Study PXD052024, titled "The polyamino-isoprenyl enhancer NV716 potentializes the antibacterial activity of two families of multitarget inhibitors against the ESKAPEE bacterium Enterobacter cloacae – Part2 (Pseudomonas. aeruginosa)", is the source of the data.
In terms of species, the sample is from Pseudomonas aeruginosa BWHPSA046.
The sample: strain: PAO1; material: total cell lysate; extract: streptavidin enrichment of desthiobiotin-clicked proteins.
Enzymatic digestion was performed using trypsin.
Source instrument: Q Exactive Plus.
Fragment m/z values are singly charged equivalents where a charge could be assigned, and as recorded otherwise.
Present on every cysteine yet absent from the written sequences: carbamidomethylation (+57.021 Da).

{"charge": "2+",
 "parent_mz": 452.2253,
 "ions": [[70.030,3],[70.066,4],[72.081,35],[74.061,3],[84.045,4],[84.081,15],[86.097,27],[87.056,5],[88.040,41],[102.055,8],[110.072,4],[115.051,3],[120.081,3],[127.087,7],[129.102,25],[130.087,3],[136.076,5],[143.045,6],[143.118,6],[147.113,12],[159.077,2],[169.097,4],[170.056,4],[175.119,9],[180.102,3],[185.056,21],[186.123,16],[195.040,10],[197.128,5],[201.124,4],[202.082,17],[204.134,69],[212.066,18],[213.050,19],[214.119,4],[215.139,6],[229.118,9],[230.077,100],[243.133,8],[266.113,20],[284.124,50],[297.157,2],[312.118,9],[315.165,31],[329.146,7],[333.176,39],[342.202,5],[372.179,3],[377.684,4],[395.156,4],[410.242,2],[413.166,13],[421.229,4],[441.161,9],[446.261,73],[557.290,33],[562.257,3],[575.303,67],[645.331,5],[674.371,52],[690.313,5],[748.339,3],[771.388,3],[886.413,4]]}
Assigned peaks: {"imm(V)": 72.081, "imm(E-H2O)": 84.045, "imm(K-NH3)": 84.081, "imm(L/I)": 86.097, "imm(N)": 87.056, "a1": 88.040, "imm(E)": 102.055, "y1-H2O": 129.102, "y1-NH3": 130.087, "y1": 147.113, "y2-H2O": 186.123, "internal-VE-CO": 201.124, "a2": 202.082, "y2": 204.134, "b2-H2O": 212.066, "b2-NH3": 213.050, "internal-NV": 214.119, "internal-EI-CO": 215.139, "internal-VE": 229.118, "b2": 230.077, "internal-EI": 243.133, "b3-NH3": 312.118, "y3-H2O": 315.165, "b3": 329.146, "y3": 333.176, "internal-VEI": 342.202, "internal-EIE": 372.179, "b4-NH3": 441.161, "y4": 446.261, "y5-H2O": 557.290, "y5": 575.303, "y6": 674.371, "y7-NH3": 771.388}
Ranked matches:
#1 DNVEIEGK - high
Modified residues: none
Theoretical neutral mass: 902.4345 Da
Matched intensity: 78%
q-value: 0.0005